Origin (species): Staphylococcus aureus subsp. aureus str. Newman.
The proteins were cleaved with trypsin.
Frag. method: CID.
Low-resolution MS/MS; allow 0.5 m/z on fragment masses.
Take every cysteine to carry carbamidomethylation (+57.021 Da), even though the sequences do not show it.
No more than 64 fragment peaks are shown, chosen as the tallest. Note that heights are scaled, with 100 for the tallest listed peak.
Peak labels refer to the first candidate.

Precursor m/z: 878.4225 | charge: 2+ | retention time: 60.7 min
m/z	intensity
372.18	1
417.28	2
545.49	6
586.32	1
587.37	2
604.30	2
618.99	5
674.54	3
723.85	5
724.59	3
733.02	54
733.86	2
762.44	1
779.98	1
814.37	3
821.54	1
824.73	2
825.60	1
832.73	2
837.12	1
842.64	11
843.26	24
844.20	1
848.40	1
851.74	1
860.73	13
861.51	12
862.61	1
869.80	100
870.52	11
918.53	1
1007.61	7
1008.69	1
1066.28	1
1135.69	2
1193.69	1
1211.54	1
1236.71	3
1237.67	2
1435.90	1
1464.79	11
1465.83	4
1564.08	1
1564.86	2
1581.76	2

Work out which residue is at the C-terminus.
Arginine (R).

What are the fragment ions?
- y3 +LER, 417.28
- y4 +K, 545.49
- y5 +E, 674.54
- y6 +F, 821.54
- y8 +EG, 1007.61
- y9 +Q, 1135.69
- y10 +T, 1236.71
- y10^2+, 618.99
- y12 +PM, 1464.79
- y12^2+, 733.02
- y13^2+ +Y, 814.37
- b10, 1211.54
- b13 +KLE, 1581.76
- y12-H2O^2+, 723.85
- b5-NH3, 604.30
- b13-NH3, 1564.86
- prec-H2O^2+, 869.80
- y8 isotope, 1008.69
- y10 isotope, 1237.67
- y12 isotope, 1465.83

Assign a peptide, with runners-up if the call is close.
  QYPMTQEGFEKLER: 0.99

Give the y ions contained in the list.
y3, y4, y5, y6, y8, y9, y10, y12 and y13.

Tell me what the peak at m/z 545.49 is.
mz=545.49; ion=y4; description=the last 4 residues (KLER), charge 1+